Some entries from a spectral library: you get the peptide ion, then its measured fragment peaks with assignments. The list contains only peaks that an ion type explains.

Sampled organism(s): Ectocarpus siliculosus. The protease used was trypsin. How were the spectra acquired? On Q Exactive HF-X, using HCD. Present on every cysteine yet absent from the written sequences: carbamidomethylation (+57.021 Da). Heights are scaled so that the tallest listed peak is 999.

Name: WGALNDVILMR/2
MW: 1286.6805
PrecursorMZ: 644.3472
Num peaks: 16
157.134 223 internal AL-28
159.092 999 immonium W
175.119 516 y1
185.128 126 internal AL
244.110 498 b2
306.161 121 y2
315.145 608 b3
419.244 222 y3
532.328 285 y4
631.398 312 y5
635.837 150 parent-17^2
746.424 245 y6
860.467 628 y7
973.550 372 y8
1044.589 238 y9
1101.609 539 y10
Est. probability: 99%